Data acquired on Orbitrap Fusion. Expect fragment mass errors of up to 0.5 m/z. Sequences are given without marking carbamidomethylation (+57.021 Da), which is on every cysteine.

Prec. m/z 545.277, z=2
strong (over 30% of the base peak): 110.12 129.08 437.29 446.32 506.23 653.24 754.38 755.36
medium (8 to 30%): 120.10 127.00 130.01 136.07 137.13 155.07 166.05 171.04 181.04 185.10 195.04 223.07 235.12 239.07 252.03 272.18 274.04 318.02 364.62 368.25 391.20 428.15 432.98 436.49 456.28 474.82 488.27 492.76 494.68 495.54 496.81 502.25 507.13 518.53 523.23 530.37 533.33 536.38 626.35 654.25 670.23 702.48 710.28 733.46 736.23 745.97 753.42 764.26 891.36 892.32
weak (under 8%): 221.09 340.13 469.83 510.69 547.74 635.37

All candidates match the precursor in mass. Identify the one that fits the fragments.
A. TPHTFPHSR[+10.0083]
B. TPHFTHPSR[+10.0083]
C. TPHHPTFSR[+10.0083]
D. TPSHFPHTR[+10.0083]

Option A: TPHTFPHSR[+10.0083]. Matched fragment ions of the b and y series: 9 for A, 7 for B, 6 for C and 4 for D.

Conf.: high
Matched peaks: y1 at 185.10, y2 at 272.18, y4 at 506.23, y5 at 653.24, y6 at 754.38, y7 at 891.36, y7++ at 446.32, y8++ at 494.68, y3-H2O at 391.20, y4-H2O at 488.27, y5-H2O at 635.37, b2-H2O at 181.04, a2 at 171.04, b4 or y7-H2O++ at 437.29, prec-H2O++ at 536.38, immonium H at 110.12, immonium F at 120.10, y4 M+1 at 507.13, y5 M+1 at 654.25, y6 M+1 at 755.36, y7 M+1 at 892.32